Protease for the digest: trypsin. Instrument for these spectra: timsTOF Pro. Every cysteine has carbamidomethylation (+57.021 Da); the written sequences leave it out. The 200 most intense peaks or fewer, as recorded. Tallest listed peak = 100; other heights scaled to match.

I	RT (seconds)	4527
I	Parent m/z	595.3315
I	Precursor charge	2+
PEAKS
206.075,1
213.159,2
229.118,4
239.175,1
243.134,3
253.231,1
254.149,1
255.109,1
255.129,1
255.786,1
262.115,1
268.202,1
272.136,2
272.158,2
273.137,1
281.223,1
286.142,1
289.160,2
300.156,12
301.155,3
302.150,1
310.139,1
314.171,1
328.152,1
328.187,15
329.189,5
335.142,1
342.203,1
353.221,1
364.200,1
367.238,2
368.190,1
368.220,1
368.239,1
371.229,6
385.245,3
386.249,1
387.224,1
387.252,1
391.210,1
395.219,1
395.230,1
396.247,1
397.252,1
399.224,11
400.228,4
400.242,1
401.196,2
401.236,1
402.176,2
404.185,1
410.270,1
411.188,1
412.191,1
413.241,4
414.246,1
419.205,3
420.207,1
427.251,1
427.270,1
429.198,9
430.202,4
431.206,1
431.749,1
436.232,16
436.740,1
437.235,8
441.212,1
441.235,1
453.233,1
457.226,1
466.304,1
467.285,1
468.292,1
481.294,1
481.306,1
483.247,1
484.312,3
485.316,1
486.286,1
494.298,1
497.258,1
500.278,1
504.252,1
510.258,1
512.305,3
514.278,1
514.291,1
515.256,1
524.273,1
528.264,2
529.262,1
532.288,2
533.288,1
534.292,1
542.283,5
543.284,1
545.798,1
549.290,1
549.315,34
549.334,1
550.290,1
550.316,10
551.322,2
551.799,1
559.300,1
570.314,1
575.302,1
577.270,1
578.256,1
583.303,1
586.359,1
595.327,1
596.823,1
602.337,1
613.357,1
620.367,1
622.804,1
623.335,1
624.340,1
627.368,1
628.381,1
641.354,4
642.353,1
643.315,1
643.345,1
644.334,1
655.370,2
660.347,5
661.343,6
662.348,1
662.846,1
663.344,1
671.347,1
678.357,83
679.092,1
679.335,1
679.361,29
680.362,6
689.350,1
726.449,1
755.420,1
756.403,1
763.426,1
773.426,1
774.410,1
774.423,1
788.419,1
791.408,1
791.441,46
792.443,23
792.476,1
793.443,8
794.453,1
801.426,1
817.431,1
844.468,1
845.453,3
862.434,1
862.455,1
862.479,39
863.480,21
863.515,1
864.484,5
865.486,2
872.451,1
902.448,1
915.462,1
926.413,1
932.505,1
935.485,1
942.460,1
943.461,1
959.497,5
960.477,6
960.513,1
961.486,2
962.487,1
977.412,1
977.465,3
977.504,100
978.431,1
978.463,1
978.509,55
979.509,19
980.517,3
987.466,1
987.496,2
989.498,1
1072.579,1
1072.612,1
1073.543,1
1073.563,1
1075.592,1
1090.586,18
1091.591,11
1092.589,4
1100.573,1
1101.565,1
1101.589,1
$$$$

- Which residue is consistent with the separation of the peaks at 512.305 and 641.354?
  The match is glutamate (E): gap 129.049, residue mass 129.043.

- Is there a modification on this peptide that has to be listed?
  No, none to report.

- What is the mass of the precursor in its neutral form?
  (m/z − 1.00728) × 2 = 1188.648 Da.

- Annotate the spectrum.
  - y2, 289.160
- y3, 436.232
- y4, 549.315
- y5, 678.357
- y6, 791.441
- y7, 862.479
- y8, 977.504
- y9, 1090.586
- y9++, 545.798
- b2, 213.159
- b3, 328.187
- b4, 399.224
- b5, 512.305
- b6, 641.354
- y2-NH3, 272.136
- y3-NH3, 419.205
- y4-NH3, 532.288
- y5-H2O, 660.347
- y6-H2O, 773.426
- y6-NH3, 774.410
- y7-H2O, 844.468
- y7-NH3, 845.453
- y8-H2O, 959.497
- y8-NH3, 960.477
- y9-H2O, 1072.579
- y9-NH3, 1073.563
- b5-H2O, 494.298
- b6-H2O, 623.335
- a4, 371.229
- a5, 484.312
- a6, 613.357
- internal-LD, 229.118
- internal-LE, 243.134
- internal-LDA, 300.156
- internal-ALE, 314.171
- internal-LDAL, 413.241
- internal-DALE, 429.198
- y2-NH3 M+1, 273.137
- b3 M+1, 329.189
- b4 M+1, 400.228
- internal-LDAL M+1, 414.246
- y3-NH3 M+1, 420.207
- internal-DALE M+1, 430.202
- internal-DALE M+2, 431.206
- y3 M+1, 437.235
- a5 M+1, 485.316
- y4-NH3 M+1, 533.288
- y4-NH3 M+2, 534.292
- y4 M+1, 550.316
- y4 M+2, 551.322
- b6-H2O M+1, 624.340
- b6 M+1, 642.353
- y5 M+1, 679.361
- y5 M+2, 680.362
- y6-H2O M+1, 774.423
- y6 M+1, 792.443
- y6 M+2, 793.443
- y6 M+3, 794.453
- y7 M+1, 863.480
- y7 M+2, 864.484
- y7 M+3, 865.486
- y8-NH3 M+1, 961.486
- y8-NH3 M+2, 962.487
- y8 M+1, 978.509
- y8 M+2, 979.509
- y8 M+3, 980.517
- y9 M+1, 1091.591
- y9 M+2, 1092.589

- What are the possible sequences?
  VLDALEIFNR (almost certain)

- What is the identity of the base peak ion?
  Identity of m/z 977.504: y8 - the last 8 residues (DALEIFNR), charge 1+.

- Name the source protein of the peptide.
  HEAT repeat domain-containing protein (EDS130_LOCUS8900, A0A815D112, Adineta ricciae), residues 97 to 106 (shared; other genes: 2).

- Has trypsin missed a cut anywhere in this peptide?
  No.